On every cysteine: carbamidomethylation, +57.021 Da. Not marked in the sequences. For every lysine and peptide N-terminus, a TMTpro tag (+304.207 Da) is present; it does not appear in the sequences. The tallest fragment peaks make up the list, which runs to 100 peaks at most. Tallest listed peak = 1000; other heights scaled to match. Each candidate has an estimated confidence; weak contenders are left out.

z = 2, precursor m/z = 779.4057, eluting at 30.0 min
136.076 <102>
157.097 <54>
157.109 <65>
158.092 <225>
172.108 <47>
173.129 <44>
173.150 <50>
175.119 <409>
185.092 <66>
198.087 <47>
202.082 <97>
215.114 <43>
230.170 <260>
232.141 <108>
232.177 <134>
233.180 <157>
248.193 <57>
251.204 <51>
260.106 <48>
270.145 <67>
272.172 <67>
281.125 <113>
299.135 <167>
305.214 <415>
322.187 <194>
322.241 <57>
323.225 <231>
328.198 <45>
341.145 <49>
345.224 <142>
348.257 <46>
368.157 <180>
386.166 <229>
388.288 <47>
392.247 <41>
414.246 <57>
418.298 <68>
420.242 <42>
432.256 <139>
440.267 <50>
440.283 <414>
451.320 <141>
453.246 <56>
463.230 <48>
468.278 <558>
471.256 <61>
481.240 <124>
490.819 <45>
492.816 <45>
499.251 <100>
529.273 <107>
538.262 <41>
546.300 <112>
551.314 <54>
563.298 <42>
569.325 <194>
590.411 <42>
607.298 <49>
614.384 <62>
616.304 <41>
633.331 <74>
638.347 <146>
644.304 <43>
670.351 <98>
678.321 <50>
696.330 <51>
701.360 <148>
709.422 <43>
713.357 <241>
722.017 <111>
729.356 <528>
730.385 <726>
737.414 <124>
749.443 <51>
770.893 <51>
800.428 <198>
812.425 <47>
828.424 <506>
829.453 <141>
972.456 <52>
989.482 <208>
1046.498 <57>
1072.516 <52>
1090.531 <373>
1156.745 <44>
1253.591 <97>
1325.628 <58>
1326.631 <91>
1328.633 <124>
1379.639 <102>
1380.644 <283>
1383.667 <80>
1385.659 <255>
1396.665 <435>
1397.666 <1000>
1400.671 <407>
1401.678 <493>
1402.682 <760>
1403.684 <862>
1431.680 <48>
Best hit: YTCVPSNSLGR [firm]
Mods: only the fixed ones | Molecular formula: C60[13C]7H109N17[15N]2O21S | Intensity explained: 45% | Backbone bonds with an ion: 10 of 10 | Order not shown by the fragments: none
Peak identities:
730.39  y(7)
468.28  b(1)
729.36  b(3)
828.42  b(4)
305.21  intact tag
440.28  a(1)
175.12  y(1)
1090.53  y(10)
713.36  y(7)-17
386.17  int PSNS
158.09  y(1)-17
989.48  y(9)
800.43  a(4)
569.33  b(2)
299.14  int PSN
701.36  a(3)
345.22  y(3)
829.45  y(8)
432.26  y(4)
281.13  int PSN-18
546.30  y(5)
232.14  y(2)
529.27  y(5)-17
136.08  imm(Y)
499.25  int PSNSL
633.33  y(6)
157.11  y(1)-18
414.25  y(4)-18
551.31  b(2)-18
972.46  y(9)-17
1072.52  y(10)-18
770.89  p-17(2+)
812.43  y(8)-17
328.20  y(3)-17
215.11  y(2)-17
616.30  y(6)-17

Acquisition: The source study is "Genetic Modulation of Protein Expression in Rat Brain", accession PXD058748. The sample comes from Rattus norvegicus. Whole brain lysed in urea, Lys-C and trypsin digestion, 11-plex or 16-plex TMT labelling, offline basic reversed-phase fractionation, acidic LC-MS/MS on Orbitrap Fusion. Conditions of this sample: material: whole brain. Digestion of the proteins employed trypsin. Fragmentation was carried out by HCD, with Orbitrap Fusion as the instrument.